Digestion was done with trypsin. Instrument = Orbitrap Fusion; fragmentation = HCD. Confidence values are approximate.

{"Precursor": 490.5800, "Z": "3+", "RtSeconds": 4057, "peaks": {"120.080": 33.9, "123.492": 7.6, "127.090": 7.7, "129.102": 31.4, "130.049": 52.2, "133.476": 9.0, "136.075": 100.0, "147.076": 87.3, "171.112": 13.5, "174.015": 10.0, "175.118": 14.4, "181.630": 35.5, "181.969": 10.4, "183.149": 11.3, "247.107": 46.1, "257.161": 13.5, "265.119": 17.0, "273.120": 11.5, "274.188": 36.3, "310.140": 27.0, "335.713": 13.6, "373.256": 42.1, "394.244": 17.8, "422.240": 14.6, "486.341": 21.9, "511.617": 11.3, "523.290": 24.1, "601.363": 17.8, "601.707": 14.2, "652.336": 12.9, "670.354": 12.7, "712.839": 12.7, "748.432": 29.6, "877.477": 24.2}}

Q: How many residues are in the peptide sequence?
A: Residues: 12.

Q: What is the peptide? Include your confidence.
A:
#1 EYDGKEFDLVVR (confidence 99%)

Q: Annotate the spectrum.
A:
175.118,y1
274.188,y2
373.256,y3
486.341,y4
601.363,y5
748.432,y6
877.477,y7
257.161,y2-NH3
523.290,y9-NH3 2+
265.119,a2
120.080,immonium F
136.075,immonium Y

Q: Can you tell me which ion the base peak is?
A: Ion immonium Y is the peak at m/z 136.075: the immonium ion of tyrosine.